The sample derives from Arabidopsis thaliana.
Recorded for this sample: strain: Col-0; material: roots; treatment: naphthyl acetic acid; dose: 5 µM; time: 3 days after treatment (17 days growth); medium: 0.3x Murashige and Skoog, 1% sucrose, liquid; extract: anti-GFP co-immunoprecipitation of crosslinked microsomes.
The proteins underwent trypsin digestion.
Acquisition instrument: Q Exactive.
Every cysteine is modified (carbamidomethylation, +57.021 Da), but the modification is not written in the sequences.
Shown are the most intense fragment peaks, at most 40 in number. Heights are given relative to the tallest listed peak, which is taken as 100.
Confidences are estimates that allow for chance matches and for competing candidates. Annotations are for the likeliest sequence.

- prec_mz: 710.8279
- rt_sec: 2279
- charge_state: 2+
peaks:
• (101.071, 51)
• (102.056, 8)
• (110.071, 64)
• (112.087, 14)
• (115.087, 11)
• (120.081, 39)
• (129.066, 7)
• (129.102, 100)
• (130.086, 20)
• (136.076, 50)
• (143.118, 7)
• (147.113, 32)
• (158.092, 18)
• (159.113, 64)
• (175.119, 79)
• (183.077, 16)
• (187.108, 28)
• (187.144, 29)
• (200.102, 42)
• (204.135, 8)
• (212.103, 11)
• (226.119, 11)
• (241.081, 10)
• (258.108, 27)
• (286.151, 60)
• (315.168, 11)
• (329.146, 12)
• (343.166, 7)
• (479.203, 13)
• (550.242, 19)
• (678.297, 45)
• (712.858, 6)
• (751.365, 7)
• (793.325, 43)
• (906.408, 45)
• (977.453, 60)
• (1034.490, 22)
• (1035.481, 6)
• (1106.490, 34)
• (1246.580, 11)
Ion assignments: 101.071 [imm Q] | 102.056 [imm E] | 112.087 [imm R-NH3] | 158.092 [y1-NH3] | 159.113 [a2] | 175.119 [y1] | 187.108 [b2] | 200.102 [internal-QA] | 258.108 [internal-QE] | 315.168 [b3] | 329.146 [internal-QEA] | 479.203 [y4] | 550.242 [y5] | 678.297 [y6] | 793.325 [y7] | 906.408 [y8] | 977.453 [y9] | 1106.490 [y10]
Interpretation: SVQEALDQACSGR [very high, 99%]
PTMs: only the fixed ones; Chemical formula: C55H93N19O23S; Theoretical neutral mass: 1419.6412 Da; Error: +0.0 ppm; Intensity explained: 54%; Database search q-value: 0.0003